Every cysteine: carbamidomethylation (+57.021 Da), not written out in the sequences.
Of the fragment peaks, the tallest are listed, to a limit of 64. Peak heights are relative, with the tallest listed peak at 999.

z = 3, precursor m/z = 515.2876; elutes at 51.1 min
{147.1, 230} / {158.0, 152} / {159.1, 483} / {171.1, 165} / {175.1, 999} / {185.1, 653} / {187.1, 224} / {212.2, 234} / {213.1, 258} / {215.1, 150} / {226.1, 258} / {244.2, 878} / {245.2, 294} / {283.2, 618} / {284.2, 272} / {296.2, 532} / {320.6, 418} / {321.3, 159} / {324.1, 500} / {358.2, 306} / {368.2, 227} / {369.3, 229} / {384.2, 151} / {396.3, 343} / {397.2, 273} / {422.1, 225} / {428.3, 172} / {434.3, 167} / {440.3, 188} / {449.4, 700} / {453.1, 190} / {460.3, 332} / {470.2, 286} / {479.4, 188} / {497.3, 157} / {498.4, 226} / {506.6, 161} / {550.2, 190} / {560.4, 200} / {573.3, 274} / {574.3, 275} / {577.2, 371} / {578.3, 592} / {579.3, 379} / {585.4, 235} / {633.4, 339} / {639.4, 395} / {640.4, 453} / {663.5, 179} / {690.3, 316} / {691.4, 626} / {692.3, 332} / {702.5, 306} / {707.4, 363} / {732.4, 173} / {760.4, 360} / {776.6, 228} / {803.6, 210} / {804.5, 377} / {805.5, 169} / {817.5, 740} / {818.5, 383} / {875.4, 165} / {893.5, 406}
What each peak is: y2 at 244.2, b3 at 449.4, b5 at 691.4, b4 at 578.3, y6^2 at 320.6, y6 at 639.4, b6 at 804.5, b5 iso1 at 692.3, b10-H2O^2 at 585.4, y1 at 147.1, b4-H2O at 560.4, b7^2 at 453.1, y4 at 428.3, b6 iso1 at 805.5
Possible sequences:
1. Q(deam)RYEILTPNAIPK	70%
2. QRYEILTPN(deam)AIPK	20%

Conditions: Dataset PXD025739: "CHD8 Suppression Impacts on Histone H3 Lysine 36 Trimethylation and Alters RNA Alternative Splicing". This one is from Homo sapiens. Conditions of this sample: strain: iPSC-derived neural progenitor line GM8330-8; material: nuclear fraction; treatment: CHD8 immunoprecipitation (antibody NB100-60418, C-terminal); extract: co-immunoprecipitate, in-gel trypsin digest. Digestion of the proteins employed trypsin. The peptide ions were fragmented by HCD; the mass spectrometer was Orbitrap Fusion. Fragment masses are of low resolution, good to about 0.5 m/z.